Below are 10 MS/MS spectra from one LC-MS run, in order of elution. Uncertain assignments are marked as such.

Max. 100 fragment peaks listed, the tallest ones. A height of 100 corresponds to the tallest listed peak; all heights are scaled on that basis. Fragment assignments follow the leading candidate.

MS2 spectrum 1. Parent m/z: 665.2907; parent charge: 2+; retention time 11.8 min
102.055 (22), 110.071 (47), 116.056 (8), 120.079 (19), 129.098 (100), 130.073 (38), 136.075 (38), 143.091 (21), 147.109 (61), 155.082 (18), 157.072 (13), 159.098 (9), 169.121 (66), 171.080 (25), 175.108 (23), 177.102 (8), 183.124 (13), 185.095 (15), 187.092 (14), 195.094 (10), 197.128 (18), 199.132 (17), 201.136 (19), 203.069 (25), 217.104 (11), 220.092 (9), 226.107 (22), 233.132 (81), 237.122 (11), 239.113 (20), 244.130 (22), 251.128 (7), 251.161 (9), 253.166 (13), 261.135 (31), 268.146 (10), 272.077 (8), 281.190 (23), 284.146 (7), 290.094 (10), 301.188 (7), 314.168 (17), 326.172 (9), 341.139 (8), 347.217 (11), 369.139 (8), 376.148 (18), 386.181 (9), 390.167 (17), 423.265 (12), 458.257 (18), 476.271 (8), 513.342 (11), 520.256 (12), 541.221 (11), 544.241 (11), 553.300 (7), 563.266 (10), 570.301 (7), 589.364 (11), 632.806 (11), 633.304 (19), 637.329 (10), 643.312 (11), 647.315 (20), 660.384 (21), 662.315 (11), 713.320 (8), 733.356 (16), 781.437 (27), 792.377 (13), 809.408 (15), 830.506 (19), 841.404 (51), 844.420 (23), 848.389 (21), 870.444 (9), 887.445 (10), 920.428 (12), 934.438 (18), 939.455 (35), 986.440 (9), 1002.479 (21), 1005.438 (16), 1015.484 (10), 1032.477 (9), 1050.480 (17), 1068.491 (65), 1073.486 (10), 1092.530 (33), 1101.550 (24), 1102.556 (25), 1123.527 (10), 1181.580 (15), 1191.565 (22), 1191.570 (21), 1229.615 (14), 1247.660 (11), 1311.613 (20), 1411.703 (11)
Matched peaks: no assignments
Top hit: unidentified
Measured neutral mass: 1328.567 Da

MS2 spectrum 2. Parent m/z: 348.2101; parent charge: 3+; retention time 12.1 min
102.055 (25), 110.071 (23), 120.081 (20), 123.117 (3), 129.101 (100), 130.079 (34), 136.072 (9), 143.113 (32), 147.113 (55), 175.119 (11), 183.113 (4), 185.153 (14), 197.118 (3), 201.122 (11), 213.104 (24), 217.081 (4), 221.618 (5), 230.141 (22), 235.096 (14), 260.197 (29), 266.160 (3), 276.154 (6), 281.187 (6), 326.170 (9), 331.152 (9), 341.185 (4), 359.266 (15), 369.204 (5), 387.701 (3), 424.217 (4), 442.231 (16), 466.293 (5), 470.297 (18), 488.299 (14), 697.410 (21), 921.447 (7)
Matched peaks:
129.101 → y1-H2O+
147.113 → y1+
260.197 → y2+
102.055 → immonium E
213.104 → b4-NH3++
470.297 → y4-H2O+
442.231 → b4+
359.266 → y3+
326.170 → int. PDL
221.618 → b4++
424.217 → b4-H2O+
341.185 → int. KPD
Top hit: TKPDLEVLK 95%
Modified residues: none | Molecular formula: C47H83N11O15 | Error: +1.4 ppm | Measured neutral mass: 1041.608 Da | Order not fixed by the main ion series: T1-D4, L5-E6

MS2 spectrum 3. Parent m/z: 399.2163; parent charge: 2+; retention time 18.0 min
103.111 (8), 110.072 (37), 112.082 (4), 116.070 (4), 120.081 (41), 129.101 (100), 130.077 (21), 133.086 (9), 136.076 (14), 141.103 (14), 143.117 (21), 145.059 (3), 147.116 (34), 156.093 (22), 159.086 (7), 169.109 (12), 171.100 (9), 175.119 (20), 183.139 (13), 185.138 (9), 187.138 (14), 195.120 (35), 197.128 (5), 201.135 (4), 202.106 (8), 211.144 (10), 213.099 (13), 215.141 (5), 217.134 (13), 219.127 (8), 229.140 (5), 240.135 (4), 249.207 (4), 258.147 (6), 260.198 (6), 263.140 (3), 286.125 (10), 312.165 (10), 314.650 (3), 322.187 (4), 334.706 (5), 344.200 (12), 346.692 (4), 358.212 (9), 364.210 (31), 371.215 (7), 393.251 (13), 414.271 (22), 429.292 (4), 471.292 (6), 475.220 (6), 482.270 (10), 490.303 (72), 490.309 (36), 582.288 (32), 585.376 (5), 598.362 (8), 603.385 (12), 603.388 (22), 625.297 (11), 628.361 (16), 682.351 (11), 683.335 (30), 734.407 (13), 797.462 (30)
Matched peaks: no assignments
Top hit: no confident match
Measured neutral mass: 796.418 Da

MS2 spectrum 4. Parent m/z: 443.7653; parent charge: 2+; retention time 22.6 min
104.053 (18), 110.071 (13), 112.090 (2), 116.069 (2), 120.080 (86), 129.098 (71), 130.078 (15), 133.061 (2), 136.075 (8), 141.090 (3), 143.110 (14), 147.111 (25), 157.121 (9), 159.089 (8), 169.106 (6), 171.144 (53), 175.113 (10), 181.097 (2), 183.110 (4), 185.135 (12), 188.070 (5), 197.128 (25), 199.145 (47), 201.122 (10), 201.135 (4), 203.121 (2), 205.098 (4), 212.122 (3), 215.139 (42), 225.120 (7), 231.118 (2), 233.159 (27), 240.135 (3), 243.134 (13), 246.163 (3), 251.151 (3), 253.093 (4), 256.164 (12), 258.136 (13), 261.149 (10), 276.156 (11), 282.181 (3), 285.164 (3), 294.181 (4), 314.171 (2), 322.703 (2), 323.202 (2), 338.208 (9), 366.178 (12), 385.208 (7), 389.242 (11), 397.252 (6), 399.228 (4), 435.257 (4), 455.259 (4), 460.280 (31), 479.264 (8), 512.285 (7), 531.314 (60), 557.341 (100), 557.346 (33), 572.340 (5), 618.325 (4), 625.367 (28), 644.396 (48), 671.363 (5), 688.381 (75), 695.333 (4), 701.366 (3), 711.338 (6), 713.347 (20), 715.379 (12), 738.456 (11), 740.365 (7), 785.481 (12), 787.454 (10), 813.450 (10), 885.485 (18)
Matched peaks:
531.314 → y5+
644.396 → y6+
215.139 → a2+
460.280 → y4+
147.111 → y1+
243.134 → b2+
256.164 → int. IAA
389.242 → y3+
276.156 → y2+
338.208 → b3-H2O+
225.120 → b2-H2O+
385.208 → int. AALE
435.257 → precursor-NH3++
322.703 → y6++
314.171 → int. ALE
Top hit: EIIAALEK 75%; EILAALEK 15%
Measured neutral mass: 885.516 Da

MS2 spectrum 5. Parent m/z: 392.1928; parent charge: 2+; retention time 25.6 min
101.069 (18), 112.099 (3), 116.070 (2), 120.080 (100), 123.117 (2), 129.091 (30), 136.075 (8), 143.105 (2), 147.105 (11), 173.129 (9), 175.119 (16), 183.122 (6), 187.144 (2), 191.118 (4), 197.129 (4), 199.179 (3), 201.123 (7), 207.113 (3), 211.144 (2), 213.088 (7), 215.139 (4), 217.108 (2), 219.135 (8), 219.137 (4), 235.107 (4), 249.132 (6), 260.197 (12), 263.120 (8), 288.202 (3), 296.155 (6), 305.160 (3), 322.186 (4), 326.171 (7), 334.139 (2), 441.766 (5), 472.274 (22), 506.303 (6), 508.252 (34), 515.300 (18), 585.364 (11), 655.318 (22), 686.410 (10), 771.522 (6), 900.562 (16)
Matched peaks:
120.080 → immonium F
508.252 → y4+
655.318 → y5+
101.069 → a2+
175.119 → y1+
322.186 → y2+
305.160 → y2-NH3+
334.139 → int. AFD
Top hit: GAFDAFR 60%; other 40%
Measured neutral mass: 782.371 Da

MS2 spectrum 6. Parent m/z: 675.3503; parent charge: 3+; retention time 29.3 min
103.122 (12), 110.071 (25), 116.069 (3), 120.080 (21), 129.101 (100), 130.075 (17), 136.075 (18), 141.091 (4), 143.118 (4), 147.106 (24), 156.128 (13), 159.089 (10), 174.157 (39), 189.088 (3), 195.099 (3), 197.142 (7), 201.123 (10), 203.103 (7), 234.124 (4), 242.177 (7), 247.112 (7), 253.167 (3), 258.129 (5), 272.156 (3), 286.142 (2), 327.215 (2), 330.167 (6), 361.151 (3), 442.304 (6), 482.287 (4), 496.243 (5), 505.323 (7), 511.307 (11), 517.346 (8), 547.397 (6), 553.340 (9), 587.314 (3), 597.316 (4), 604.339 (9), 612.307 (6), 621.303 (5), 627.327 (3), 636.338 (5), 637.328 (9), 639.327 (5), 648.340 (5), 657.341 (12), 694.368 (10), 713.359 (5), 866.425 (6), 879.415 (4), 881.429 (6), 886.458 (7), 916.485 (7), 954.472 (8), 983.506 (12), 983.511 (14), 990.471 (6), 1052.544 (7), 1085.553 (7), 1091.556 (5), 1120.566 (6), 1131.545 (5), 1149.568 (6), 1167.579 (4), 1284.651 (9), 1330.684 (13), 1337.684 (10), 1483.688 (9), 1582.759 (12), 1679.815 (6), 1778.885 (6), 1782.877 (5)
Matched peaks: no assignments
Top hit: no peptide assigned
Measured neutral mass: 2023.029 Da

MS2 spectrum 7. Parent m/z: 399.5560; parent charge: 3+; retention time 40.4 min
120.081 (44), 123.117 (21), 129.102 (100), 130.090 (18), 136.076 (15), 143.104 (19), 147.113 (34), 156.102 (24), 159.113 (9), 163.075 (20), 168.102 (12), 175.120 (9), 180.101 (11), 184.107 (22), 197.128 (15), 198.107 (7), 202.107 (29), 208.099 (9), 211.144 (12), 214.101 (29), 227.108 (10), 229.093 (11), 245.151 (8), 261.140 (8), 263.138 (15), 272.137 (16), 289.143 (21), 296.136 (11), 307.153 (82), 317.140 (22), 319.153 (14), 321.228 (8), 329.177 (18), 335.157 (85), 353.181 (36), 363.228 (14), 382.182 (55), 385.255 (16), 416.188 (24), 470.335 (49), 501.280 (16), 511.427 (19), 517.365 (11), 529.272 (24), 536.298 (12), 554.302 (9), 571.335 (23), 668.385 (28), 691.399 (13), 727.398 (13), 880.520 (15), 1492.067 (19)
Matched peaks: no assignments
Top hit: no reliable match
Measured neutral mass: 1195.646 Da

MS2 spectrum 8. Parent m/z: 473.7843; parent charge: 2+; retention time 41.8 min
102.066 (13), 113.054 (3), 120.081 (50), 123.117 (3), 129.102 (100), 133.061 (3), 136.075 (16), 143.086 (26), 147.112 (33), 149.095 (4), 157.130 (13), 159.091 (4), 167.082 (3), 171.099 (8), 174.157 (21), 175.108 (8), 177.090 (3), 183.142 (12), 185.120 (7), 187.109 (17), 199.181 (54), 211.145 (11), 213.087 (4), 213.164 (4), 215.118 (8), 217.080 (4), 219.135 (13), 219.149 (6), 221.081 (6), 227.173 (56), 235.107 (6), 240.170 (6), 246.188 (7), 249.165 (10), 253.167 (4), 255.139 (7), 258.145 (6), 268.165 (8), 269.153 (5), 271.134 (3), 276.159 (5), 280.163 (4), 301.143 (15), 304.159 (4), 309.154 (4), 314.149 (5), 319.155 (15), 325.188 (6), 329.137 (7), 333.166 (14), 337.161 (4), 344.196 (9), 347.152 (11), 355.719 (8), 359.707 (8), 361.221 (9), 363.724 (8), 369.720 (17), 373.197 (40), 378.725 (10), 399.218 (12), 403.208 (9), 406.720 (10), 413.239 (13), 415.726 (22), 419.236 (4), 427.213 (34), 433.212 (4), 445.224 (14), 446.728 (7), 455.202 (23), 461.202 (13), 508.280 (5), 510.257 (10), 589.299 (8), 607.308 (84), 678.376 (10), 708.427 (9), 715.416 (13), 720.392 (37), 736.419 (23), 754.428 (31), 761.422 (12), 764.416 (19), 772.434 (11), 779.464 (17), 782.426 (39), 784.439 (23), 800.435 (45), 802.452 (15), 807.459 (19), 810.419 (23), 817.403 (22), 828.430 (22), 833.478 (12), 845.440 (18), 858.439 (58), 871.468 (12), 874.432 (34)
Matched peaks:
129.102 → y1-H2O+
607.308 → y5+
227.173 → b2+
199.181 → a2+
120.081 → immonium F
720.392 → y6+
147.112 → y1+
461.202 → int. PSFE
833.478 → y7+
510.257 → y4+
589.299 → y5-H2O+
258.145 → y2-H2O+
276.159 → y2+
304.159 → y5++
Top hit: ILIPSFEK 95%
Modified residues: none | Molecular formula: C46H75N9O12 | Error: +0.6 ppm | Measured neutral mass: 945.554 Da | Order not fixed by the main ion series: S5-F6

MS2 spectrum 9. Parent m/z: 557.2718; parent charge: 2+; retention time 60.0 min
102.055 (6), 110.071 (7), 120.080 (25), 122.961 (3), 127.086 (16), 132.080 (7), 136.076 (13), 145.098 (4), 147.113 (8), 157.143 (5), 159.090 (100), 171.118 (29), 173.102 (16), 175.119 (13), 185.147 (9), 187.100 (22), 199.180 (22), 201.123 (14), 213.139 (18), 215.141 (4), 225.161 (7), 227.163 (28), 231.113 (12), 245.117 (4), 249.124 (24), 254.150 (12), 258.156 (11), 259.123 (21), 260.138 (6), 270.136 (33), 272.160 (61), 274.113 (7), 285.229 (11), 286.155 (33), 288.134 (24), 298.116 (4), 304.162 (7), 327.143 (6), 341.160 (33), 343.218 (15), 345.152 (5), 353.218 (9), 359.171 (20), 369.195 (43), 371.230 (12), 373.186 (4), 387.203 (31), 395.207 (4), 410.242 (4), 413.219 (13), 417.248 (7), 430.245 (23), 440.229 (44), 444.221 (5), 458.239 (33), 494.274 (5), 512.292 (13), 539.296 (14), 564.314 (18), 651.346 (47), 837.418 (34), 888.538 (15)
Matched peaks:
159.090 → immonium W
651.346 → y5+
286.155 → y2-H2O+
120.080 → immonium F
249.124 → a2+
564.314 → y4+
175.119 → y1+
417.248 → y3+
304.162 → y2+
102.055 → a1+
Top hit: EFWSFLER 95%
Modified residues: none | Molecular formula: C54H72N12O14 | Error: -0.0 ppm | Measured neutral mass: 1112.529 Da | Order not fixed by the main ion series: E1-W3

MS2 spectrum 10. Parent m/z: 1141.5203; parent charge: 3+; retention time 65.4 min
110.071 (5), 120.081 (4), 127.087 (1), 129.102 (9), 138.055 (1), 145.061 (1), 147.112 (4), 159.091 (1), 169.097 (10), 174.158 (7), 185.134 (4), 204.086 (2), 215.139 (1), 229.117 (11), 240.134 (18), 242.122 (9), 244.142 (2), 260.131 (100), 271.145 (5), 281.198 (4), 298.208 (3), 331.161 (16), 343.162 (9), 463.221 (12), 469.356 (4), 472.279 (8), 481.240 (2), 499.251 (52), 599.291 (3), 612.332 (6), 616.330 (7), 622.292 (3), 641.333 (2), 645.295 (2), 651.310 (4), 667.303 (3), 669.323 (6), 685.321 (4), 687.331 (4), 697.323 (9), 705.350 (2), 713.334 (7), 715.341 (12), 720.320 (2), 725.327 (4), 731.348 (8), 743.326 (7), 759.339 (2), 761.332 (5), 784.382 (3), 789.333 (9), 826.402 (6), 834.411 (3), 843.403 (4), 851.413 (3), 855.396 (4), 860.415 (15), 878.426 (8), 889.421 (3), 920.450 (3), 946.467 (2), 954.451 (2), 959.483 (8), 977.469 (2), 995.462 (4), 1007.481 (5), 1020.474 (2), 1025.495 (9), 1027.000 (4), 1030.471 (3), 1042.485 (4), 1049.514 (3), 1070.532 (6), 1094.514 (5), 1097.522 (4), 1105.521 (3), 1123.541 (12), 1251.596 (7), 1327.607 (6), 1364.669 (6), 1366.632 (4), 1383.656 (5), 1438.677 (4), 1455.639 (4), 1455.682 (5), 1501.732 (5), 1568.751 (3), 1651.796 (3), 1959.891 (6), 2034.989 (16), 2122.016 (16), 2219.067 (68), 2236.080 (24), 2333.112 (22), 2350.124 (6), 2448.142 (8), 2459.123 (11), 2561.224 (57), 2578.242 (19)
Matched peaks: no assignments
Top hit: no peptide assigned
Measured neutral mass: 3421.539 Da

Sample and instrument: Digestion was done with trypsin.